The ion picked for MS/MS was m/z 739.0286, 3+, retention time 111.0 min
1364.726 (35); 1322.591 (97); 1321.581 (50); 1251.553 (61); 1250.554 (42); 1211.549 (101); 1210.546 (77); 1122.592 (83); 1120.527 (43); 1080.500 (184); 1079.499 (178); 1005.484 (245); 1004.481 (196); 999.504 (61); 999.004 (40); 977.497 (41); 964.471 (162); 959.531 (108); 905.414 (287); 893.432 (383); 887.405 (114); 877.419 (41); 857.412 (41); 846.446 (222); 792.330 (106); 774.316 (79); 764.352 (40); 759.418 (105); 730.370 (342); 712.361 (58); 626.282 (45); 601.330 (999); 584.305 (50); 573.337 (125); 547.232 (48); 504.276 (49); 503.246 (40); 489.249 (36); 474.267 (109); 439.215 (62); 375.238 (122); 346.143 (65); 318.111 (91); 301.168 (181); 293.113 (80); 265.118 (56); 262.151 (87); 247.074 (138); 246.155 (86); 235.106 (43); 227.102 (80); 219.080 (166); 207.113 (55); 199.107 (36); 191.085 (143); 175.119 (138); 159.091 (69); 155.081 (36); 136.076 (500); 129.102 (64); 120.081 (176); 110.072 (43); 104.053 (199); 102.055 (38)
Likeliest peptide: M(ox)ASSSGEGKELYLSWVVEAR (prob. 99%)
Elemental formula: C96H151N25O33S
Calculated mass: 2214.0627 Da
Intensity explained: 29%
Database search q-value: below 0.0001
Source protein: NADPH--cytochrome P450 reductase (Por, P37040)
Location: 405-424
Taxon: Mus musculus
Measured neutral mass: 2214.064 Da
Matched peaks: {"175.119": "y1 +R", "246.155": "y2 +A", "474.267": "y4 +VE", "573.337": "y5 +V", "759.418": "y6 +W", "846.446": "y7 +S", "959.531": "y8 +L", "1122.592": "y9 +Y", "1364.726": "y11 +EL", "999.004": "y18^2", "219.080": "b2 +M(ox)A", "155.081": "b2-64", "191.085": "a2", "102.055": "imm(E)", "104.053": "imm(M)", "136.076": "imm(Y)", "159.091": "imm(W)", "999.504": "y18^2 isotope"}
Probably mixed in: FFDHSGTLVMDAYEPEISR [z=3] - y2 262.151, y3 375.238, y4 504.276, b4 547.232, y5 601.330, y6 730.370, b7 792.330, y7 893.432, b8 905.414, y8 964.471, b9 1004.481, y9 1079.499, y10 1210.546, b11 1250.554, b12 1321.581

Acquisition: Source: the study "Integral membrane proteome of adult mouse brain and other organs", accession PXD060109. The sample analysed here came from Mus musculus. Membrane preparations extracted with 100 mM Na2CO3 pH 11, pellets solubilized in ComplexioLyte91, short SDS-PAGE, in-gel tryptic digestion; nanoLC C18 reversed-phase, LTQ Orbitrap XL (also Q Exactive HF-X), label-free quantification. Proteolytic enzyme: trypsin.